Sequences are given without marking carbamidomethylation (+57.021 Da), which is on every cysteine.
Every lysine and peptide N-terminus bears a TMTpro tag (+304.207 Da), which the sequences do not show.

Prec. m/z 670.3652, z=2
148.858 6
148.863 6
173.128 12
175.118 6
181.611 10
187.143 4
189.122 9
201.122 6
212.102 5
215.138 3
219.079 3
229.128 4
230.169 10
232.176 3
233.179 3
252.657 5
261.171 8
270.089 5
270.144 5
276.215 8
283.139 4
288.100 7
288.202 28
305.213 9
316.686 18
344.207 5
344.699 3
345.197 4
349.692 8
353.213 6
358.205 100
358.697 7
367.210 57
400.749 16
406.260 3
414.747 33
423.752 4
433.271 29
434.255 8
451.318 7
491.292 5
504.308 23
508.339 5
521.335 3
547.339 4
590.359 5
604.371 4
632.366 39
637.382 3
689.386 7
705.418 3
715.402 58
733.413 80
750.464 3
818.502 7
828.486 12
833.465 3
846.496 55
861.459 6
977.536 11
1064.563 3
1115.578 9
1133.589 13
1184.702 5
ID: QAQTLMSSLG
Confidence: confident, 99%
Calculated mass: 1338.7138 Da
Precursor mass error: +1.5 ppm
Intensity explained: 42%
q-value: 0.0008
Source protein: COMM domain-containing protein 4 (COMMD4, Q9H0A8)
Location: 190-199
Order taken from the database: L9-G10
Matched peaks:
- 189.122: y2
- 305.213: intact tag
- 433.271: b1
- 504.308: b2
- 604.371: a3
- 632.366: b3
- 705.418: a4
- 715.402: b4-H2O
- 733.413: b4
- 818.502: a5
- 828.486: b5-H2O
- 846.496: b5
- 977.536: b6
- 1064.563: b7
- 1133.589: b8-H2O

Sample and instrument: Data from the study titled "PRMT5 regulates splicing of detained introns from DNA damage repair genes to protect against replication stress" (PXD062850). This one is from Homo sapiens. Experimental condition: material: Merkel cell carcinoma cells. Digest: trypsin. Instrument: Orbitrap Eclipse; fragmentation: HCD.